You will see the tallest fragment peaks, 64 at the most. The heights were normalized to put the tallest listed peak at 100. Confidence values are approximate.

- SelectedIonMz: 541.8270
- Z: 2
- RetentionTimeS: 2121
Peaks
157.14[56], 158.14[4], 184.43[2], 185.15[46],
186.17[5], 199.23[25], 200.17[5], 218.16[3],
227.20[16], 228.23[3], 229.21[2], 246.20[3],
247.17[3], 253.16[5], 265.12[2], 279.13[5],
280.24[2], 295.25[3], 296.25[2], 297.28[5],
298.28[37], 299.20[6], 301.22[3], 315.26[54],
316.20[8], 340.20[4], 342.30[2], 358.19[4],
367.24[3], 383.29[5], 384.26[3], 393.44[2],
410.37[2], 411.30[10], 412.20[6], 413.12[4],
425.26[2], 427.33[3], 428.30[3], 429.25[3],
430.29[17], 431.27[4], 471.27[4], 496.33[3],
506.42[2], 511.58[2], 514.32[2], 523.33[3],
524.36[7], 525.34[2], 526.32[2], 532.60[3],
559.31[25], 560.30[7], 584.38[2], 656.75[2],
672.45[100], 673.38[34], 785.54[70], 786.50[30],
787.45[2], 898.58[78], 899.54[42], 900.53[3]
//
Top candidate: AILILEDPAK [0.99]
Monoisotopic mass: 1081.6383 Da; Precursor mass error: +1.0 ppm
Ion assignments:
* 218.16 = y2
* 315.26 = y3
* 430.29 = y4
* 559.31 = y5
* 672.45 = y6
* 785.54 = y7
* 898.58 = y8
* 185.15 = b2
* 298.28 = b3
* 411.30 = b4
* 524.36 = b5
* 297.28 = y3-H2O
* 157.14 = a2
* 383.29 = a4
* 431.27 = y4 M+1
* 525.34 = b5 M+1
* 560.30 = y5 M+1
* 673.38 = y6 M+1
* 786.50 = y7 M+1
* 899.54 = y8 M+1

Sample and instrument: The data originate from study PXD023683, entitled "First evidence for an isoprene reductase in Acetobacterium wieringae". The proteins had been digested by trypsin. For these measurements the instrument was Orbitrap Fusion Lumos and fragmentation was done by HCD. Expect fragment mass errors of up to 0.5 m/z.